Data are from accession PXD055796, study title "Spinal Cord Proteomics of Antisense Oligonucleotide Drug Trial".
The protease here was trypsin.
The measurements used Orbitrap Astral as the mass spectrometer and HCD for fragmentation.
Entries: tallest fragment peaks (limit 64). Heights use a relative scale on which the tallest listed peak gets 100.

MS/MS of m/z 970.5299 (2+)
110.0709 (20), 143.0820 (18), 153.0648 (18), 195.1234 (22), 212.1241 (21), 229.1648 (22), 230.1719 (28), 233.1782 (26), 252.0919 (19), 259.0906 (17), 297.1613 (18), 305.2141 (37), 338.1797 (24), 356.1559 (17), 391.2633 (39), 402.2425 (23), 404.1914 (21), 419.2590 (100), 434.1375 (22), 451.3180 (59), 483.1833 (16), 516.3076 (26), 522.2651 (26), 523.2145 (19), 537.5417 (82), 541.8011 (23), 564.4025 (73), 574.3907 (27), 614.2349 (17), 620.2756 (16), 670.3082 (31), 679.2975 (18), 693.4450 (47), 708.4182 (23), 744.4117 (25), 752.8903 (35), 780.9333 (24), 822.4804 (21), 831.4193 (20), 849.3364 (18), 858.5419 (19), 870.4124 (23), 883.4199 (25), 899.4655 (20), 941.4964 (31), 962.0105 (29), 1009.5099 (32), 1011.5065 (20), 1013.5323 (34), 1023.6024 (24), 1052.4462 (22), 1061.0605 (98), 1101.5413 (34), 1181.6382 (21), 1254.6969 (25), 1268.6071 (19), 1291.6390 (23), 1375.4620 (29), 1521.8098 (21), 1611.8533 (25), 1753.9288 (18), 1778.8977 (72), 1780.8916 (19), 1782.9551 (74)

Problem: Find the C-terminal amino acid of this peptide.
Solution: K (lysine).

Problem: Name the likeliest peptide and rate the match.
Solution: (+304.21)-NPNNSSLSEEIK(+304.21)
Estimated probability: 99%

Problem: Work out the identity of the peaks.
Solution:
451.32 → y1 +K(+304.21)
564.40 → y2 +I
693.45 → y3 +E
822.48 → y4 +E
1521.81 → y11
419.26 → b1 +(+304.21)-N
516.31 → b2 +P
831.42 → b5 +NNS
752.89 → y11-NH3(2+)
1013.53 → b7-H2O
1101.54 → b8-NH3
391.26 → a1
962.01 → parent-NH3(2+)
305.21 → whole tag